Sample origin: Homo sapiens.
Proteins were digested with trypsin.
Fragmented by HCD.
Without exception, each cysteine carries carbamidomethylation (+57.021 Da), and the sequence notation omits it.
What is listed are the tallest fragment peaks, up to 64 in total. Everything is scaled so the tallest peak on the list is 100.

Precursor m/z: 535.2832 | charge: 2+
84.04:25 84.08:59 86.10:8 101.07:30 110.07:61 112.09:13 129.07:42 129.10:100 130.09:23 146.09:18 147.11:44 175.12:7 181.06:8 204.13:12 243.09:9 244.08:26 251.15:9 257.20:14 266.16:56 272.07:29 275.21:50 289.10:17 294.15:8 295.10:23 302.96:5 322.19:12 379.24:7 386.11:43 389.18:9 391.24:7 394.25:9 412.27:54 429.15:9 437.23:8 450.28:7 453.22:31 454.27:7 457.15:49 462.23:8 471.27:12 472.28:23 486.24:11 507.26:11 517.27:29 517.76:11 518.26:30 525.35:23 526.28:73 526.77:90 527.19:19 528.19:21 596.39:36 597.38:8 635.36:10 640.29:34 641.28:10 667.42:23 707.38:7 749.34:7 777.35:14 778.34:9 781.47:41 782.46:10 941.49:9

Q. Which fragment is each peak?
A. 147.11 -> y1, 275.21 -> y2, 412.27 -> y3, 525.35 -> y4, 596.39 -> y5, 667.42 -> y6, 781.47 -> y7, 391.24 -> y7^2, 289.10 -> b2, 462.23 -> b8^2, 129.10 -> y1-H2O, 130.09 -> y1-NH3, 257.20 -> y2-H2O, 394.25 -> y3-H2O, 272.07 -> b2-NH3, 386.11 -> b3-NH3, 457.15 -> b4-NH3, 528.19 -> b5-NH3, 640.29 -> b6-H2O, 777.35 -> b7-H2O, 778.34 -> b7-NH3, 389.18 -> b7-H2O^2, 453.22 -> b8-H2O^2, 101.07 -> a1, 526.28 -> precursor-H2O^2, 526.77 -> precursor-NH3^2, 251.15 -> IH internal, 266.16 -> HK internal, 322.19 -> AIH internal, 450.28 -> AIHK internal, 84.04 -> Imm-Q-NH3, 84.08 -> Imm-K-NH3, 86.10 -> Imm-L/I, 110.07 -> Imm-H

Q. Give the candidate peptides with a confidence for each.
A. QCNAAIHKK
ID confidence: confident, 99%

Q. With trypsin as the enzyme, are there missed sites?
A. Yes, 1: after K8.